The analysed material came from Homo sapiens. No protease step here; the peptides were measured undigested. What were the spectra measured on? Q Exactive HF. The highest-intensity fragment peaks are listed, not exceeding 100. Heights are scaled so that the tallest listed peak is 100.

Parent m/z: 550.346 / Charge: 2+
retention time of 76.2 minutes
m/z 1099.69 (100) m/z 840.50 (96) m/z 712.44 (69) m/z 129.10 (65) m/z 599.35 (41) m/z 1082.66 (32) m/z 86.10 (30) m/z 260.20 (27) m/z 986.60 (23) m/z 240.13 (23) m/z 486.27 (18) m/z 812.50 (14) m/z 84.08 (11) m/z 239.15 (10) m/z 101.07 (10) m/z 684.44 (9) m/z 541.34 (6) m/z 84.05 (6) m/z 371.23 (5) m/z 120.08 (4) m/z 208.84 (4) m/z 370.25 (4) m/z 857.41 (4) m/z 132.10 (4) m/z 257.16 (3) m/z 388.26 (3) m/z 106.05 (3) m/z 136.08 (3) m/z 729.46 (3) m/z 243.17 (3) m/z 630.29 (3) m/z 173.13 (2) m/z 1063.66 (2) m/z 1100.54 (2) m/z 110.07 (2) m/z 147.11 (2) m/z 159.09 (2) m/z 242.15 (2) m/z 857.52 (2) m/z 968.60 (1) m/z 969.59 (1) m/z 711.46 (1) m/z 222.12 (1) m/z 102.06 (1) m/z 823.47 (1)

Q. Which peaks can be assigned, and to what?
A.
m/z 132.10: y1 +L
m/z 260.20: y2 +K
m/z 388.26: y3 +Q
m/z 486.27: b4
m/z 599.35: b5 +L
m/z 712.44: b6 +I
m/z 840.50: b7 +Q
m/z 243.17: y2-NH3
m/z 370.25: y3-H2O
m/z 371.23: y3-NH3
m/z 823.47: b7-NH3
m/z 684.44: a6
m/z 812.50: a7
m/z 541.34: precursor-H2O^2+
m/z 1099.69: precursor
m/z 242.15: internal IQ
m/z 257.16: internal QK
m/z 84.05: imm(Q-NH3)
m/z 84.08: imm(K-NH3)
m/z 86.10: imm(L/I)
m/z 101.07: imm(Q)

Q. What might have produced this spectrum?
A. TRIDLIQKL
ID confidence: 0.99
Next best: none in contention

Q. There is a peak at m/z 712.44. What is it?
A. m/z 712.44 = b6; the first 6 residues (TRIDLI), charge 1+.

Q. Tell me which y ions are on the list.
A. y1, y2 and y3.

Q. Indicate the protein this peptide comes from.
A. Suppressor of cytokine signaling 6 (SOCS6, O14544), residues 512 to 520.

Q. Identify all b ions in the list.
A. b4, b5, b6 and b7.